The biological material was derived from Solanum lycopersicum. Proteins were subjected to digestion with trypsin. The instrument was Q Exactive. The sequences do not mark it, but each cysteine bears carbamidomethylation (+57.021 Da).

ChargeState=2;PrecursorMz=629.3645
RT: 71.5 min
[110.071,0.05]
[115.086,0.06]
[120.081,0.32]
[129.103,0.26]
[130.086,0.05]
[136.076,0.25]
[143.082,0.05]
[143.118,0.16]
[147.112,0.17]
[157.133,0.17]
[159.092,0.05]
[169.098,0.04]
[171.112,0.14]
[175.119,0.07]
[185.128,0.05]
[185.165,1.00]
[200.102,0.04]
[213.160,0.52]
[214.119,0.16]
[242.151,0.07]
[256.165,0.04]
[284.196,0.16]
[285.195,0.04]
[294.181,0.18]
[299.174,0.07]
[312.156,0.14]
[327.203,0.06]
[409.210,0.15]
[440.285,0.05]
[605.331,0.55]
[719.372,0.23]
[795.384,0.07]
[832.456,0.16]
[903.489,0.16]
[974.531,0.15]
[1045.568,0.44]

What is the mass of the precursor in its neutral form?
The m/z less the proton mass (1.00728), all multiplied by 2, is 1256.714 Da.

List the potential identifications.
IVAAALNPVDFK - almost certain, 99%

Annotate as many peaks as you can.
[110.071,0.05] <?>
[115.086,0.06] <internal-AA-CO>
[120.081,0.32] <immonium F>
[129.103,0.26] <y_1-H2O>
[130.086,0.05] <y_1-NH3>
[136.076,0.25] <?>
[143.082,0.05] <internal-AA>
[143.118,0.16] <internal-VA-CO>
[147.112,0.17] <y_1>
[157.133,0.17] <internal-AL-CO>
[159.092,0.05] <?>
[169.098,0.04] <?>
[171.112,0.14] <internal-VA>
[175.119,0.07] <?>
[185.128,0.05] <internal-AL>
[185.165,1.00] <a_2>
[200.102,0.04] <?>
[213.160,0.52] <b_2>
[214.119,0.16] <internal-AAA>
[242.151,0.07] <internal-VAA>
[256.165,0.04] <internal-AAL>
[284.196,0.16] <b_3>
[285.195,0.04] <?>
[294.181,0.18] <y_2>
[299.174,0.07] <internal-ALN>
[312.156,0.14] <internal-PVD>
[327.203,0.06] <internal-AAAL>
[409.210,0.15] <y_3>
[440.285,0.05] <?>
[605.331,0.55] <y_5>
[719.372,0.23] <y_6>
[795.384,0.07] <?>
[832.456,0.16] <y_7>
[903.489,0.16] <y_8>
[974.531,0.15] <y_9>
[1045.568,0.44] <y_10>

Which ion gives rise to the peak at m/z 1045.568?
Peak m/z 1045.568 -> y_10: the last 10 residues (AAALNPVDFK), charge 1+.